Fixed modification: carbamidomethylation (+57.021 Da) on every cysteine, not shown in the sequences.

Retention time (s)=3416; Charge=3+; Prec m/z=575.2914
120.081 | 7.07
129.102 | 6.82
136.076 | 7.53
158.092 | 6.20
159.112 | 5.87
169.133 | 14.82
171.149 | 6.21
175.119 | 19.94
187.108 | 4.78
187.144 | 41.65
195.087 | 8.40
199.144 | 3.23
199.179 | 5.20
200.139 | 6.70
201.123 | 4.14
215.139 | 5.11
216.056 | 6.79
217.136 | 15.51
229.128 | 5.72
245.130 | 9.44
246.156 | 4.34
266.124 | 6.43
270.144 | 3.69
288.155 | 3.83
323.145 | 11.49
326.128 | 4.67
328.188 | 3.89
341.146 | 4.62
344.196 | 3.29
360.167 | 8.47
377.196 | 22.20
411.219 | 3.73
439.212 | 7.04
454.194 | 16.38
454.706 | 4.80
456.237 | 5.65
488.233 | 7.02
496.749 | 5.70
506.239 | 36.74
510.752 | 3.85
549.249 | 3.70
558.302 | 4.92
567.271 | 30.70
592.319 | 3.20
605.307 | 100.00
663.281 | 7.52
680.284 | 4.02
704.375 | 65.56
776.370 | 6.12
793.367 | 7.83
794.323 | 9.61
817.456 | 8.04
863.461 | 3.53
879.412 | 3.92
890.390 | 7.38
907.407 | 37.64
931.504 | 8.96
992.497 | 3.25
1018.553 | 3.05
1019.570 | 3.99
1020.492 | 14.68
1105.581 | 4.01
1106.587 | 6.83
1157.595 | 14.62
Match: IMGHQPENIVVEMAR (firm)
Elemental formula: C73H122N22O22S2 | Calculated monoisotopic mass: 1722.8545 Da | Precursor mass error: -1.3 ppm | Species: Streptococcus mutans | Neutral mass: 1722.852 Da
Annotated peaks: 175.119 is y1 | 246.156 is y2 | 377.196 is y3 | 506.239 is y4 | 605.307 is y5 | 704.375 is y6 | 817.456 is y7 | 931.504 is y8 | 1157.595 is y10 | 245.130 is b2 | 439.212 is b4 | 567.271 is b5 | 793.367 is b7 | 907.407 is b8 | 1020.492 is b9 | 510.752 is b9(2+) | 158.092 is y1-NH3 | 229.128 is y2-NH3 | 360.167 is y3-NH3 | 488.233 is y4-H2O | 890.390 is b8-NH3 | 217.136 is a2 | 411.219 is a4 | 879.412 is a8 | 992.497 is a9 | 171.149 is int(VV-CO) | 195.087 is int(GH) | 199.144 is int(VV) | 266.124 is int(HQ) | 323.145 is int(GHQ) | 326.128 is int(MGH) | 328.188 is int(VVE) | 341.146 is int(PEN)

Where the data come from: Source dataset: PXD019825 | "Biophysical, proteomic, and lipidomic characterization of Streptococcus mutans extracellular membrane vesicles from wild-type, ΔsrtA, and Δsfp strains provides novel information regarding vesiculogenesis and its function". Species sampled: Streptococcus mutans serotype C. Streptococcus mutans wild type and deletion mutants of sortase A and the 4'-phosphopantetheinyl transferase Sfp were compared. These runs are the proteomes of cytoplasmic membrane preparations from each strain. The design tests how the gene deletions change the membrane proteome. Sample details: material: cytoplasmic membrane; medium: Terleckyj defined medium; genotype: srtA deletion. Digestion enzyme: trypsin. These spectra were measured on Q Exactive HF.